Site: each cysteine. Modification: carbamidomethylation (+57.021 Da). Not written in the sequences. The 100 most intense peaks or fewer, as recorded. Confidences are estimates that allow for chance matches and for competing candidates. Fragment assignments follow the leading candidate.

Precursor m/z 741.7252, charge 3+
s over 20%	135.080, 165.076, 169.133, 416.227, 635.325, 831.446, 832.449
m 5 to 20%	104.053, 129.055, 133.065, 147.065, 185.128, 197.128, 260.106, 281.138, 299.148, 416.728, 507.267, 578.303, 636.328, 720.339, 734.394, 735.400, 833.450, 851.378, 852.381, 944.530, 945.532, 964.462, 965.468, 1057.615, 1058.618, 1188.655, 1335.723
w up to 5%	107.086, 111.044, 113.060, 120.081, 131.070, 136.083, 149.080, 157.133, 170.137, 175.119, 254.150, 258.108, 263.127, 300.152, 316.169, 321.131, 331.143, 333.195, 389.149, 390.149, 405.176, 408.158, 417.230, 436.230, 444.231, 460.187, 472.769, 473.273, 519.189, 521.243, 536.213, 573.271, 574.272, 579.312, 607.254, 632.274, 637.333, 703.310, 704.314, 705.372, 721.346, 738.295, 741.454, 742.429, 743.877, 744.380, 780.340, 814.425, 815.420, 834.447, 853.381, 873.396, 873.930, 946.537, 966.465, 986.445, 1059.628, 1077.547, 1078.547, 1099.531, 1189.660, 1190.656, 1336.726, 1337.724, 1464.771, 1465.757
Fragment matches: y(1) +R 175.119 | y(3) +NF 436.230 | y(4) +A 507.267 | y(5) +A 578.303 | y(6) +G 635.325 | y(7) +V 734.394 | y(8) +P 831.446 | y(8)++ 416.227 | y(9) +L 944.530 | y(9)++ 472.769 | y(10) +I 1057.615 | y(11) +M 1188.655 | y(12) +F 1335.723 | y(13) +E 1464.771 | b(6)++ 316.169 | y(8)-NH3 814.425 | internal-LA-CO 157.133 | internal-PV-CO 169.133 | internal-LA 185.128 | internal-PV 197.128 | internal-PVG 254.150 | internal-QE 258.108 | internal-EFM-H2O 390.149 | internal-QEF 405.176 | internal-EFM 408.158 | internal-EFMI 521.243 | internal-QEFM 536.213 | immonium M 104.053 | immonium F 120.081 | internal-PV-CO iso1 170.137 | y(8)++ iso1 416.728 | y(8)++ iso2 417.230 | y(9)++ iso1 473.273 | y(5) iso1 579.312 | y(6) iso1 636.328 | y(6) iso2 637.333 | y(7) iso1 735.400 | y(8) iso1 832.449 | y(8) iso2 833.450 | y(8) iso3 834.447 | y(9) iso1 945.532 | y(9) iso2 946.537 | y(10) iso1 1058.618 | y(10) iso2 1059.628 | y(11) iso1 1189.660 | y(11) iso2 1190.656 | y(12) iso1 1336.726 | y(12) iso2 1337.724
Best hit: GNKLAM[Oxidation]QEFMILPVGAANFR
How sure: very likely, 90%
Alternative assignments: n/a
Mods: oxidation on M6; Elemental formula: C99H159N27O27S2; Precursor mass error: +8.9 ppm; Precursor neutral mass: 2222.154 Da

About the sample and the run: The sample is from Homo sapiens. Fragmentation = HCD.